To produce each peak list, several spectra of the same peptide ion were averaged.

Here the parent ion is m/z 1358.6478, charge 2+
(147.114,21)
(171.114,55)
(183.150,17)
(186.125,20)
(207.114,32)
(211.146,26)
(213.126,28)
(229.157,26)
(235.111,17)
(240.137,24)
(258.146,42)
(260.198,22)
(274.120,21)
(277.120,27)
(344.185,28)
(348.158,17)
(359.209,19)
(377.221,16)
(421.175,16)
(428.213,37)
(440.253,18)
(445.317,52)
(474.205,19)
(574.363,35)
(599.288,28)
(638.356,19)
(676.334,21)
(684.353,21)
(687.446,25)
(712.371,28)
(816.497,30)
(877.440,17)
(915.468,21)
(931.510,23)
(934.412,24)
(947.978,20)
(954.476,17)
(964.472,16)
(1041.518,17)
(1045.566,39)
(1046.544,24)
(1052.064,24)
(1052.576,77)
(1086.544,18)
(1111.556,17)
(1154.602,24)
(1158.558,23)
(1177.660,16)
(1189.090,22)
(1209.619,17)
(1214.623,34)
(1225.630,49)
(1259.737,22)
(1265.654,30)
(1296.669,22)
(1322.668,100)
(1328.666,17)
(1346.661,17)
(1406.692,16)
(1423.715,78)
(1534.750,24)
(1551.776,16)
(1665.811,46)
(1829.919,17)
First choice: DHAPLM(+15.99)QEINQTGGYNDEIEGKLK
Conf.: 90%
Molecular formula: C115H182N32O42S; Calculated monoisotopic mass: 2715.2810 Da; Backbone bonds with an ion: 14 of 23; Order not shown by the fragments: D1-Q7, E8-I9, G14-Y15, G21-K22
Matched peaks: 147.114 is y1, 260.198 is y2, 445.317 is y4, 574.363 is y5, 687.446 is y6, 712.371 is y13^2, 816.497 is y7, 931.510 is y8, 954.476 is y17^2, 1045.566 is y9, 1265.654 is y11, 1322.668 is y12, 1406.692 is y13-NH3, 1423.715 is y13, 1534.750 is y14-NH3, 1551.776 is y14, 1665.811 is y15

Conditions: The sample was prepared from Escherichia coli. Fragmentation type: HCD.